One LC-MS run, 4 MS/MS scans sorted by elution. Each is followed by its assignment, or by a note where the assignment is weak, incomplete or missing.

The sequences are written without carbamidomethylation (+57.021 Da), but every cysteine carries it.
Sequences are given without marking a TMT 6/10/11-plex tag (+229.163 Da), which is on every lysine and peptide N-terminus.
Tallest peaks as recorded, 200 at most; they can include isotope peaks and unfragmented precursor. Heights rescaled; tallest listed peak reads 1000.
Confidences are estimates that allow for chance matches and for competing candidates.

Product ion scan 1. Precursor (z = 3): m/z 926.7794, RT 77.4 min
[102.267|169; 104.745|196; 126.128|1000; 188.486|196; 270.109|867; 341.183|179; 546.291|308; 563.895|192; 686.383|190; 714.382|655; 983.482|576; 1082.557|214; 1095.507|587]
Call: GCVPAPGDVLPNNYPCYISGWGR
ID confidence: 60%
Lower-ranked matches: n/a
Interpreted peaks:
1095.507,y_9
546.291,b_3
714.382,b_5
983.482,b_8
1082.557,b_9
686.383,a_5
270.109,internal PGD
126.128,tag reporter

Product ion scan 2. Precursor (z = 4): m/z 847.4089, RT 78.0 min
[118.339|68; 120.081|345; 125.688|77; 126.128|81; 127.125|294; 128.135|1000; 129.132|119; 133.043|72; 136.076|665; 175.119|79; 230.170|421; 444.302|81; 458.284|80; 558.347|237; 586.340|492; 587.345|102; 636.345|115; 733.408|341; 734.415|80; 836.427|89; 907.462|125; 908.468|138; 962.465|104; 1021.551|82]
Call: LDGAFCSYSEEDKQN(deam)YLAEAYAAGVR
ID confidence: 55%
Lower-ranked matches: LDGAFCSYSEEDKQNYLAEAYAAGVR as its M+1 isotope (confidence 15%); LDGAFCSYSEEDKQ(deam)NYLAEAYAAGVR (confidence 15%)
Interpreted peaks for the first candidate:
175.119,y_1
636.345,y_6
836.427,y_8
907.462,y_9
458.284,b_2
586.340,b_4
733.408,b_5
962.465,b_7-H2O
558.347,a_4
120.081,immonium F
133.043,immonium C(cam)
136.076,immonium Y
230.170,tag ion
126.128,tag reporter
127.125,tag reporter
128.135,tag reporter
129.132,tag reporter
587.345,b_4 isotope
734.415,b_5 isotope
908.468,y_9 isotope

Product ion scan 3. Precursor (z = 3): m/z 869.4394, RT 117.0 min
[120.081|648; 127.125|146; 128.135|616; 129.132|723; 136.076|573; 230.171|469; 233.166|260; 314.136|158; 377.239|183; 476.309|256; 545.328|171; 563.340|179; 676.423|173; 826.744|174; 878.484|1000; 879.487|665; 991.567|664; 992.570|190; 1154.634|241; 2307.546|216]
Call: FVSISDLYSPTDVGSDSQIFIS
ID confidence: 90%
Lower-ranked matches: n/a
Interpreted peaks:
377.239,b_1
476.309,b_2
563.340,b_3
676.423,b_4
878.484,b_6
991.567,b_7
1154.634,b_8
545.328,b_3-H2O
314.136,internal PTD
120.081,immonium F
136.076,immonium Y
230.171,tag ion
127.125,tag reporter
128.135,tag reporter
129.132,tag reporter
879.487,b_6 isotope
992.570,b_7 isotope

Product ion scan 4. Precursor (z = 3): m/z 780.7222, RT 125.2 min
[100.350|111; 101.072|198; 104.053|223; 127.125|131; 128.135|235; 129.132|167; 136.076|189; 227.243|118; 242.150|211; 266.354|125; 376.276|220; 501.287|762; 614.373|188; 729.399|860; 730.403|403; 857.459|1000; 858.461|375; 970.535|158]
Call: GVDLDQLLDMSYEQLMQL
ID confidence: 90%
Lower-ranked matches: n/a
Interpreted peaks:
501.287,b_3
614.373,b_4
729.399,b_5
857.459,b_6
970.535,b_7
242.150,y_2-H2O
101.072,immonium Q
104.053,immonium M
136.076,immonium Y
127.125,tag reporter
128.135,tag reporter
129.132,tag reporter
730.403,b_5 isotope
858.461,b_6 isotope

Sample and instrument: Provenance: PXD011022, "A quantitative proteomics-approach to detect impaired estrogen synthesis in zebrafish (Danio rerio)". This sample is of Danio rerio origin. Tissue homogenized in urea/thiourea/CHAPS/TEAB; TCEP reduction, iodoacetamide alkylation, overnight trypsin digestion; TMT-6plex labelling and pooling; nanoLC gradient 5–95% acetonitrile, data-dependent acquisition on Q Exactive. The proteins were cleaved with trypsin. Spectra from Q Exactive.